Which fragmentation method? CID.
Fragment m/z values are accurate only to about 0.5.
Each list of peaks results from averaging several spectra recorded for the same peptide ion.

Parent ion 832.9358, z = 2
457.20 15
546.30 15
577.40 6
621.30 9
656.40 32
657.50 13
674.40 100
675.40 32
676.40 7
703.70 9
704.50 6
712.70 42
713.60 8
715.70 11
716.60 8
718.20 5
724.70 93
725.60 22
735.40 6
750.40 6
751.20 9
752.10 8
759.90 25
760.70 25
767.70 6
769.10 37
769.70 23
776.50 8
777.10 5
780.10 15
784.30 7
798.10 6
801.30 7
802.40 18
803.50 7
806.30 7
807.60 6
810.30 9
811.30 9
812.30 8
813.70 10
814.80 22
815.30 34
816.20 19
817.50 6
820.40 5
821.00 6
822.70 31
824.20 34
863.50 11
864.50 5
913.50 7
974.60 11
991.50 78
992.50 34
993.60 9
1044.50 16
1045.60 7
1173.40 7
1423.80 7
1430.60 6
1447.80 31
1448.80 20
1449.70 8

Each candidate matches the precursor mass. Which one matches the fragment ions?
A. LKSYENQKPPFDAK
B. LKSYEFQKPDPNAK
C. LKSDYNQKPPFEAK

A.

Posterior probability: 99%
What each peak is:
  674.40 y(6)
  991.50 b(8)
  712.70 y(12)^2
  992.50 b(8) iso1
  824.20 precursor-H2O^2
  675.40 y(6) iso1
  1447.80 b(12)
  759.90 b(13)^2
  1448.80 b(12) iso1
  802.40 y(7)
  1044.50 y(9)
  863.50 b(7)
  621.30 b(5)
  776.50 y(13)^2
  1045.60 y(9) iso1
  803.50 y(7) iso1
  913.50 y(8)-NH3
  1423.80 y(12)
  577.40 y(5)
  1430.60 b(12)-NH3
  735.40 b(6)
  864.50 b(7) iso1
  718.20 b(6)-NH3